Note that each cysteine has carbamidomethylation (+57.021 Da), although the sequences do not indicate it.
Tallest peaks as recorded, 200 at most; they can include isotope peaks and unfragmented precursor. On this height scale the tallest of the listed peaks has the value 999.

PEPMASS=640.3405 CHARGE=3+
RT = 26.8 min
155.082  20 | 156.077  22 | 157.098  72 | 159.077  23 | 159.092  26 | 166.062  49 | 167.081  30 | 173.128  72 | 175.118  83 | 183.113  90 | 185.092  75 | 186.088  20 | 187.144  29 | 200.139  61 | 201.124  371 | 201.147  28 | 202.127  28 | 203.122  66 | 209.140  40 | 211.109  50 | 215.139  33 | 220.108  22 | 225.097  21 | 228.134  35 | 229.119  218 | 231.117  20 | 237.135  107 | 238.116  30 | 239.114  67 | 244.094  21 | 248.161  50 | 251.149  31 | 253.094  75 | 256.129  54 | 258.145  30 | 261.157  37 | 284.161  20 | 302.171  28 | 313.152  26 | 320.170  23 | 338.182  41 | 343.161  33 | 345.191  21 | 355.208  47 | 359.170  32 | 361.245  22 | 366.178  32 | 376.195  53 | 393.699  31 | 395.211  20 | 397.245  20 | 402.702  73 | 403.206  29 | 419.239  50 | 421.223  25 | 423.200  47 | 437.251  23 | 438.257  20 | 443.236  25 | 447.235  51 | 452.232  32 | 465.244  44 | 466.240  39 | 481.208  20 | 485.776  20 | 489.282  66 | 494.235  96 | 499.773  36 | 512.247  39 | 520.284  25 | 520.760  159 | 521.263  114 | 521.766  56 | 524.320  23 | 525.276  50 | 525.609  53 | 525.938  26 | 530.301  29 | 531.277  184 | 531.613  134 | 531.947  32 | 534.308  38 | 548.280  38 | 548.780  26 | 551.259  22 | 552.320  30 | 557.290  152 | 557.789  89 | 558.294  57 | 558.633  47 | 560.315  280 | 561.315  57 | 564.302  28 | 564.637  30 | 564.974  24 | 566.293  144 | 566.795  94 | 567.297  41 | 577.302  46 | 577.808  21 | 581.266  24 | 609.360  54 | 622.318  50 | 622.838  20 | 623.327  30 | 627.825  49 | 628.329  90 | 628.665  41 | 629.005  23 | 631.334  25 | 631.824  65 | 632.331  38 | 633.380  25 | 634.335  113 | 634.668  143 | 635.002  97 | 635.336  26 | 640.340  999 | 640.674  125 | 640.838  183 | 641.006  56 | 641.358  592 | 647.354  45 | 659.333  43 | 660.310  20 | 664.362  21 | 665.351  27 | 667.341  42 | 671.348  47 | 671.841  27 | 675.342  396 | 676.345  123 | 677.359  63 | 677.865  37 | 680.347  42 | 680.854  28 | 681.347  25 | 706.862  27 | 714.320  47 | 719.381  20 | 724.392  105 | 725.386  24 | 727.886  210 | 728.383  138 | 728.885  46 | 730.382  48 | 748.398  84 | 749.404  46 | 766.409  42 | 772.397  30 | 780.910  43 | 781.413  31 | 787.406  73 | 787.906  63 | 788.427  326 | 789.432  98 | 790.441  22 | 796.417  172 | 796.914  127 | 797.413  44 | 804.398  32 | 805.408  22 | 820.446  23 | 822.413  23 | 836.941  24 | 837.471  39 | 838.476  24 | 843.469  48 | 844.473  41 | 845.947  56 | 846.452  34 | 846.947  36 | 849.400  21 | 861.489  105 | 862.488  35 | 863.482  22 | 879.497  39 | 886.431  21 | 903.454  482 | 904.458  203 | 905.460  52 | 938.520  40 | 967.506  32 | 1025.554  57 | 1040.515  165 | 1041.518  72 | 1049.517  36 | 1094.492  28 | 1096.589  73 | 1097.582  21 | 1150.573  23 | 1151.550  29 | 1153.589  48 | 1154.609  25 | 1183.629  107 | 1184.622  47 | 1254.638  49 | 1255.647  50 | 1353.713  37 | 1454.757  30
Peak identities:
y1: 175.12
internal TL-CO: 187.14
internal IN-CO: 200.14
a2: 201.12
a2 M+1: 202.13
internal VH-CO: 209.14
b2-H2O: 211.11
internal TL: 215.14
internal HD-CO: 225.10
internal IN: 228.13
b2: 229.12
internal VH: 237.14
internal HT: 239.11
internal LH: 251.15
internal HD: 253.09
internal TVT-H2O: 284.16
internal TVT: 302.17
internal VHT-H2O: 320.17
internal VHT: 338.18
y3-NH3: 359.17
internal LHD: 366.18
y3: 376.20
a4: 437.25
b4-H2O: 447.24
y8^2: 452.23
b4: 465.24
y4: 489.28
b9-H2O^2: 499.77
y9-NH3^2: 512.25
y9^2: 520.76
y9^2 M+1: 521.26
y9^2 M+2: 521.77
y14^3: 531.28
y14^3 M+1: 531.61
y14^3 M+2: 531.95
b5-H2O: 548.28
b10-H2O^2: 557.29
b10-H2O^2 M+1: 557.79
b10-H2O^2 M+2: 558.29
y5: 560.32
y5 M+1: 561.32
y15^3: 564.30
y15^3 M+1: 564.64
y15^3 M+2: 564.97
b5: 566.29
b5 M+1: 567.30
y10^2: 577.30
y10^2 M+1: 577.81
b11^2: 622.84
y11^2: 627.83
p-H2O^3: 634.34
p-H2O^3 M+1: 634.67
p-H2O^3 M+2: 635.00
p-H2O^3 M+3: 635.34
p^3: 640.34
p^3 M+1: 640.67
p^3 M+2: 641.01
b6-H2O: 647.35
b12-H2O^2: 671.35
y6: 675.34
y6 M+1: 676.35
y12^2: 677.36
y12^2 M+1: 677.87
b12^2: 680.35
b12^2 M+1: 680.85
b13-H2O^2: 706.86
y13^2: 727.89
y13^2 M+1: 728.38
y13^2 M+2: 728.89
b7-H2O: 748.40
b7-H2O M+1: 749.40
b7: 766.41
y14-H2O^2: 787.41
y14-H2O^2 M+1: 787.91
y7: 788.43
y7 M+1: 789.43
y7 M+2: 790.44
y14^2: 796.42
y14^2 M+1: 796.91
y14^2 M+2: 797.41
y15-H2O^2: 836.94
y15^2: 845.95
y15^2 M+1: 846.45
y15^2 M+2: 846.95
b8-H2O: 861.49
b8-H2O M+1: 862.49
b8: 879.50
y8-NH3: 886.43
y8: 903.45
y8 M+1: 904.46
y8 M+2: 905.46
y9: 1040.52
y9 M+1: 1041.52
y10: 1153.59
y11: 1254.64
y11 M+1: 1255.65
y12: 1353.71
y13: 1454.76
Peptide call: EVVHTVTLHDIDAINSR, probability 99%
Modified residues: none; Chemical formula: C82H135N25O28; Precursor mass error: +4.6 ppm; Measured neutral mass: 1918.000 Da; Order not fixed by the main ion series: E1-V2, N15-S16

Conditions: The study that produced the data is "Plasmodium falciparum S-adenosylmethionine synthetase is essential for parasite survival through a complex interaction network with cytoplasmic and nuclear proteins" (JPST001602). The sample: organism: Plasmodium falciparum; strain: NF54; extract: streptavidin pull-down of biotinylated proteins; method: nanoLC-MS/MS Orbitrap Exploris 480 DDA positive mode. Protease for the digest: trypsin. Frag. method: HCD.